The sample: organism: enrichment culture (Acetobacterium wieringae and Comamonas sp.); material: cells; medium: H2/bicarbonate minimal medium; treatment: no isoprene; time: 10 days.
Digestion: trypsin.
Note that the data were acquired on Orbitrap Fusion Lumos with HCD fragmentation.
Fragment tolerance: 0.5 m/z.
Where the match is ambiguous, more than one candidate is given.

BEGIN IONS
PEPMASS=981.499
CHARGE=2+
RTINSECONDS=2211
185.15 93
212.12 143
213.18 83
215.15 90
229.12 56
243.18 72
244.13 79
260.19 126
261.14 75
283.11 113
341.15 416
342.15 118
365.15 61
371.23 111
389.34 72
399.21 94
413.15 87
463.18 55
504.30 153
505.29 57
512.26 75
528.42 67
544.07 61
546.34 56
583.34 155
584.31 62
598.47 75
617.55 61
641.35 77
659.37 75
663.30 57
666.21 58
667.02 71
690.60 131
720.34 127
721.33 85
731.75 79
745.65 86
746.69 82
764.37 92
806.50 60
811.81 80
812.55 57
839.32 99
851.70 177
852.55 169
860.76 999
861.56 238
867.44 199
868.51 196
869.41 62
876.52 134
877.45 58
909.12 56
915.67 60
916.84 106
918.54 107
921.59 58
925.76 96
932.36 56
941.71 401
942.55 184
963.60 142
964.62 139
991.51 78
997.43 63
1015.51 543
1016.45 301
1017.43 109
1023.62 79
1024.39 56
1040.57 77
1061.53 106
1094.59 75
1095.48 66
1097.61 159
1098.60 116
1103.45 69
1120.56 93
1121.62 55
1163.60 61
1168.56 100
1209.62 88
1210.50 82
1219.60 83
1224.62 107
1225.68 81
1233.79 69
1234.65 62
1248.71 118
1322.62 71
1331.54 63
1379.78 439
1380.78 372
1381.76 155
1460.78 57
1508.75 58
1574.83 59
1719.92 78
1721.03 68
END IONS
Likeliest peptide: LEPNEPGKGFEFLDEIK
Probability: 99%
Other contenders: none
Mods: none
Monoisotopic mass: 1960.9782 Da
Explained intensity: 33%
Backbone bonds with an ion: 10 of 16
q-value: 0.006
Observed mass: 1960.983 Da
Peak labels: y2 = 260.19, y3 = 389.34, y4 = 504.30, y6 = 764.37, y8 = 1040.57, y9 = 1097.61, y10 = 1225.68, y12 = 1379.78, y12²⁺ = 690.60, y13 = 1508.75, y15 = 1719.92, y15²⁺ = 860.76, b5 = 583.34, y3-H2O = 371.23, y7-NH3 = 876.52, y8-NH3 = 1023.62, b6-NH3 = 663.30, b7-NH3 = 720.34, a2 = 215.15, y4 M+1 = 505.29, b5 M+1 = 584.31, y7-NH3 M+1 = 877.45, y9 M+1 = 1098.60, y12 M+1 = 1380.78, y15 M+1 = 1721.03